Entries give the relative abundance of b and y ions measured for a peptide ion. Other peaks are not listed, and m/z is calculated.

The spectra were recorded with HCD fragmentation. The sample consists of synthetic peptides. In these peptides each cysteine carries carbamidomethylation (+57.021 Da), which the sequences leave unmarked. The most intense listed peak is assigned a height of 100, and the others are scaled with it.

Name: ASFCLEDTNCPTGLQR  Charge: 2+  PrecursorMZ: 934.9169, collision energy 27
    mass_to_charge = 175.119, int = 16, ion = y1
    mass_to_charge = 303.178, int = 29, ion = y2
    mass_to_charge = 306.145, int = 5, ion = b3
    mass_to_charge = 416.262, int = 7, ion = y3
    mass_to_charge = 466.175, int = 20, ion = b4
    mass_to_charge = 473.283, int = 24, ion = y4
    mass_to_charge = 574.331, int = 6, ion = y5
    mass_to_charge = 579.260, int = 12, ion = b5
    mass_to_charge = 671.383, int = 100, ion = y6
    mass_to_charge = 702.333, int = 3, ion = y12++
    mass_to_charge = 708.302, int = 10, ion = b6
    mass_to_charge = 782.348, int = 14, ion = y13++
    mass_to_charge = 823.329, int = 8, ion = b7
    mass_to_charge = 831.414, int = 46, ion = y7
    mass_to_charge = 855.882, int = 14, ion = y14++
    mass_to_charge = 924.377, int = 8, ion = b8
    mass_to_charge = 945.457, int = 40, ion = y8
    mass_to_charge = 1038.420, int = 6, ion = b9
    mass_to_charge = 1046.505, int = 40, ion = y9
    mass_to_charge = 1161.532, int = 73, ion = y10
    mass_to_charge = 1198.450, int = 20, ion = b10
    mass_to_charge = 1290.574, int = 72, ion = y11
    mass_to_charge = 1396.551, int = 1, ion = b12
    mass_to_charge = 1403.658, int = 37, ion = y12
    mass_to_charge = 1563.689, int = 8, ion = y13
    mass_to_charge = 1566.656, int = 2, ion = b14

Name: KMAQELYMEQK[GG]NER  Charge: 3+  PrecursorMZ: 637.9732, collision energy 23
    mass_to_charge = 175.119, int = 22, ion = y1
    mass_to_charge = 304.162, int = 11, ion = y2
    mass_to_charge = 351.186, int = 8, ion = b6++
    mass_to_charge = 394.704, int = 16, ion = y5++
    mass_to_charge = 418.204, int = 56, ion = y3
    mass_to_charge = 432.718, int = 11, ion = b7++
    mass_to_charge = 459.225, int = 23, ion = y6++
    mass_to_charge = 524.746, int = 35, ion = y7++
    mass_to_charge = 562.759, int = 12, ion = b9++
    mass_to_charge = 588.281, int = 24, ion = b5
    mass_to_charge = 606.277, int = 21, ion = y8++
    mass_to_charge = 660.342, int = 51, ion = y4
    mass_to_charge = 662.819, int = 13, ion = y9++
    mass_to_charge = 701.365, int = 71, ion = b6
    mass_to_charge = 727.341, int = 9, ion = y10++
    mass_to_charge = 747.858, int = 15, ion = b11++
    mass_to_charge = 788.401, int = 59, ion = y5
    mass_to_charge = 826.888, int = 40, ion = y12++
    mass_to_charge = 864.428, int = 100, ion = b7
    mass_to_charge = 869.400, int = 11, ion = b13++
    mass_to_charge = 892.409, int = 48, ion = y13++
    mass_to_charge = 917.444, int = 67, ion = y6
    mass_to_charge = 995.469, int = 47, ion = b8
    mass_to_charge = 1048.484, int = 37, ion = y7
    mass_to_charge = 1124.511, int = 19, ion = b9
    mass_to_charge = 1211.547, int = 16, ion = y8

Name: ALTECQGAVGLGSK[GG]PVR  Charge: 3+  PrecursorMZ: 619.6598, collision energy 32
    mass_to_charge = 175.119, int = 9, ion = y1
    mass_to_charge = 185.128, int = 25, ion = b2
    mass_to_charge = 274.187, int = 1, ion = y2
    mass_to_charge = 286.176, int = 8, ion = b3
    mass_to_charge = 307.193, int = 2, ion = y4++
    mass_to_charge = 350.709, int = 4, ion = y5++
    mass_to_charge = 371.240, int = 39, ion = y3
    mass_to_charge = 379.219, int = 9, ion = y6++
    mass_to_charge = 415.219, int = 2, ion = b4
    mass_to_charge = 435.761, int = 6, ion = y7++
    mass_to_charge = 464.272, int = 7, ion = y8++
    mass_to_charge = 513.806, int = 4, ion = y9++
    mass_to_charge = 549.325, int = 1, ion = y10++
    mass_to_charge = 577.836, int = 4, ion = y11++
    mass_to_charge = 613.378, int = 11, ion = y4
    mass_to_charge = 641.865, int = 2, ion = y12++
    mass_to_charge = 700.410, int = 21, ion = y5
    mass_to_charge = 721.880, int = 6, ion = y13++
    mass_to_charge = 757.432, int = 96, ion = y6
    mass_to_charge = 760.329, int = 5, ion = b7
    mass_to_charge = 831.367, int = 4, ion = b8
    mass_to_charge = 836.925, int = 3, ion = y15++
    mass_to_charge = 870.516, int = 19, ion = y7
    mass_to_charge = 927.537, int = 100, ion = y8
    mass_to_charge = 987.456, int = 3, ion = b10
    mass_to_charge = 1026.605, int = 30, ion = y9
    mass_to_charge = 1097.643, int = 8, ion = y10
    mass_to_charge = 1154.664, int = 25, ion = y11
    mass_to_charge = 1282.723, int = 5, ion = y12
    mass_to_charge = 1442.753, int = 2, ion = y13

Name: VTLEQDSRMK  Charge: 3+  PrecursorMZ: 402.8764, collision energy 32
    mass_to_charge = 147.113, int = 29, ion = y1
    mass_to_charge = 201.123, int = 22, ion = b2
    mass_to_charge = 261.147, int = 13, ion = y4++
    mass_to_charge = 278.153, int = 7, ion = y2
    mass_to_charge = 318.660, int = 3, ion = y5++
    mass_to_charge = 382.690, int = 13, ion = y6++
    mass_to_charge = 434.254, int = 4, ion = y3
    mass_to_charge = 447.211, int = 27, ion = y7++
    mass_to_charge = 503.753, int = 26, ion = y8++
    mass_to_charge = 521.286, int = 79, ion = y4
    mass_to_charge = 554.277, int = 21, ion = y9++
    mass_to_charge = 636.313, int = 59, ion = y5
    mass_to_charge = 764.372, int = 82, ion = y6
    mass_to_charge = 893.415, int = 100, ion = y7
    mass_to_charge = 1006.499, int = 4, ion = y8

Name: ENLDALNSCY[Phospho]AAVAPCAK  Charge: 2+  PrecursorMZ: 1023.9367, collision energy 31
    mass_to_charge = 147.113, int = 2, ion = y1
    mass_to_charge = 218.150, int = 2, ion = y2
    mass_to_charge = 244.093, int = 16, ion = b2
    mass_to_charge = 357.177, int = 3, ion = b3
    mass_to_charge = 378.181, int = 3, ion = y3
    mass_to_charge = 475.233, int = 100, ion = y4
    mass_to_charge = 543.241, int = 12, ion = b5
    mass_to_charge = 546.270, int = 62, ion = y5
    mass_to_charge = 645.339, int = 12, ion = y6
    mass_to_charge = 656.325, int = 3, ion = b6
    mass_to_charge = 716.376, int = 5, ion = y7
    mass_to_charge = 787.413, int = 9, ion = y8
    mass_to_charge = 1030.443, int = 9, ion = y9
    mass_to_charge = 1190.473, int = 4, ion = y10
    mass_to_charge = 1277.505, int = 18, ion = y11
    mass_to_charge = 1391.548, int = 22, ion = y12

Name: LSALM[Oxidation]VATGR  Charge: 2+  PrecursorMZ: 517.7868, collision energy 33
    mass_to_charge = 175.119, int = 6, ion = y1
    mass_to_charge = 201.123, int = 26, ion = b2
    mass_to_charge = 232.140, int = 12, ion = y2
    mass_to_charge = 272.160, int = 39, ion = b3
    mass_to_charge = 325.668, int = 20, ion = y6++
    mass_to_charge = 333.188, int = 27, ion = y3
    mass_to_charge = 382.210, int = 29, ion = y7++
    mass_to_charge = 385.245, int = 7, ion = b4
    mass_to_charge = 404.225, int = 82, ion = y4
    mass_to_charge = 417.729, int = 5, ion = y8++
    mass_to_charge = 461.245, int = 4, ion = y9++
    mass_to_charge = 503.294, int = 100, ion = y5
    mass_to_charge = 532.280, int = 4, ion = b5
    mass_to_charge = 650.329, int = 72, ion = y6
    mass_to_charge = 763.413, int = 23, ion = y7
    mass_to_charge = 834.450, int = 23, ion = y8
    mass_to_charge = 921.482, int = 22, ion = y9

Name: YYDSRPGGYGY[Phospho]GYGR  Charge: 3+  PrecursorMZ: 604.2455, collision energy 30
    mass_to_charge = 175.119, int = 3, ion = y1
    mass_to_charge = 327.134, int = 4, ion = b2
    mass_to_charge = 452.225, int = 4, ion = y4
    mass_to_charge = 563.721, int = 5, ion = y10++
    mass_to_charge = 641.772, int = 3, ion = y11++
    mass_to_charge = 685.294, int = 61, ion = b5
    mass_to_charge = 695.255, int = 2, ion = y5
    mass_to_charge = 742.801, int = 100, ion = y13++
    mass_to_charge = 752.276, int = 6, ion = y6
    mass_to_charge = 824.333, int = 50, ion = y14++
    mass_to_charge = 896.390, int = 1, ion = b8
    mass_to_charge = 972.361, int = 1, ion = y8
    mass_to_charge = 1126.435, int = 9, ion = y10

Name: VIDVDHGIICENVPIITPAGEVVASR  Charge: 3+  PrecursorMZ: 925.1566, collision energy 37
    mass_to_charge = 175.119, int = 17, ion = y1
    mass_to_charge = 213.160, int = 10, ion = b2
    mass_to_charge = 328.187, int = 5, ion = b3
    mass_to_charge = 333.188, int = 5, ion = y3
    mass_to_charge = 443.243, int = 9, ion = y9++
    mass_to_charge = 531.325, int = 10, ion = y5
    mass_to_charge = 660.367, int = 5, ion = y6
    mass_to_charge = 679.341, int = 8, ion = b6
    mass_to_charge = 717.389, int = 16, ion = y7
    mass_to_charge = 736.362, int = 27, ion = b7
    mass_to_charge = 788.426, int = 12, ion = y8
    mass_to_charge = 849.446, int = 36, ion = b8
    mass_to_charge = 885.479, int = 100, ion = y9
    mass_to_charge = 962.531, int = 26, ion = b9
    mass_to_charge = 986.527, int = 36, ion = y10
    mass_to_charge = 1099.611, int = 39, ion = y11
    mass_to_charge = 1212.695, int = 9, ion = y12
    mass_to_charge = 1251.604, int = 12, ion = b11
    mass_to_charge = 1309.747, int = 74, ion = y13
    mass_to_charge = 1365.647, int = 24, ion = b12
    mass_to_charge = 1464.715, int = 11, ion = b13